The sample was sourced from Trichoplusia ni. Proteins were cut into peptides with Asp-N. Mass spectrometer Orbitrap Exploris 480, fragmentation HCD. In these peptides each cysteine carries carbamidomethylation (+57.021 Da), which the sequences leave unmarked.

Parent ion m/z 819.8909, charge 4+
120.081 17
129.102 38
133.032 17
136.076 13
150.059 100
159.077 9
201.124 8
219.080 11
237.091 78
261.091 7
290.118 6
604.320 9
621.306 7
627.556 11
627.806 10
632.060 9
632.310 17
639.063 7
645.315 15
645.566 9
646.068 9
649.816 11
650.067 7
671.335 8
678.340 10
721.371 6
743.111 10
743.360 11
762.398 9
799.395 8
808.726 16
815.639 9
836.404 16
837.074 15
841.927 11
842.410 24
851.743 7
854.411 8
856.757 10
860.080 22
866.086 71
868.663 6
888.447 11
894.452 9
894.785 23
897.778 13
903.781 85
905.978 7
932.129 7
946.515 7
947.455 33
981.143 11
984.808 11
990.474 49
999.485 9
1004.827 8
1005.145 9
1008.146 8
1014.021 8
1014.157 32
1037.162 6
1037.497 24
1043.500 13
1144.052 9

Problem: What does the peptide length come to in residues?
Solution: A total of 29 residues.

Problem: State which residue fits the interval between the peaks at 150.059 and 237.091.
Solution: Observed 87.032, residue mass 87.032, matched to serine (S).

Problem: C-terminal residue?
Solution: That is methionine (M).

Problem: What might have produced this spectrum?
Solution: DMVRFLLAAGADREHKTDEMHTALMEASM
Conf.: 99%

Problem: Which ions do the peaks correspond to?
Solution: {"y1": 150.059, "y2": 237.091, "b6": 762.398, "b8": 946.515, "b15²⁺": 841.927, "b16²⁺": 905.978, "b16³⁺": 604.320, "b18²⁺": 1014.021, "b20²⁺": 1144.052, "b21³⁺": 808.726, "b22³⁺": 842.410, "b23³⁺": 866.086, "b24³⁺": 903.781, "b25³⁺": 947.455, "b26³⁺": 990.474, "b27³⁺": 1014.157, "y3-H2O": 290.118, "a2": 219.080, "precursor-NH3⁴⁺": 815.639, "AS internal": 159.077, "EM internal": 261.091, "Imm-F": 120.081}